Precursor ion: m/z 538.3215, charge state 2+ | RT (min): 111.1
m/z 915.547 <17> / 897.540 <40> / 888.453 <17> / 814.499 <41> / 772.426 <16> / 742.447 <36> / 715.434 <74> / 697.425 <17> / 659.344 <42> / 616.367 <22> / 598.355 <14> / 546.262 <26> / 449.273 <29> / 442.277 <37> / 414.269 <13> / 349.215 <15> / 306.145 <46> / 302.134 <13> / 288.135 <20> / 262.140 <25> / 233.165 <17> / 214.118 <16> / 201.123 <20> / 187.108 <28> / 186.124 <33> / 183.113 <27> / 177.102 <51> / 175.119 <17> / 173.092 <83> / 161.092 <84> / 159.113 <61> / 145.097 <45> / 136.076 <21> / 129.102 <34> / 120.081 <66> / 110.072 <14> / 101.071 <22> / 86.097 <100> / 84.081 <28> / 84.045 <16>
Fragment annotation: 84.081 = imm. K-NH3 | 161.092 = y2 | 262.140 = y3 | 349.215 = b7-H2O++ | 414.269 = b4 | 449.273 = b9-H2O++ | 598.355 = b6-H2O | 616.367 = b6 | 697.425 = b7-H2O | 715.434 = b7 | 814.499 = b8 | 897.540 = b9-H2O | 915.547 = b9
Hits:
1. KSVVTTVVTAA (0.99)
Monoisotopic mass: 1074.6285 Da
Mass error: -0.0 ppm
Matched intensity: 31%
Cleavages seen: 5 of 10
Observed mass: 1074.628 Da
Residues whose order the peaks leave open: K1-V4

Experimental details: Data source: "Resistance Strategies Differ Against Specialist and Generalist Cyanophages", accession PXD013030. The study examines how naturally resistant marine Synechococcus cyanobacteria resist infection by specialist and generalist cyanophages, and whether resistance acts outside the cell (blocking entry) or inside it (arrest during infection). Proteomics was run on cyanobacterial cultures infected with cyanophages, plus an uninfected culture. The sample: organism: Synechococcus; treatment: cyanophage infection. Digestion enzyme: trypsin. Measured on Q Exactive (HCD).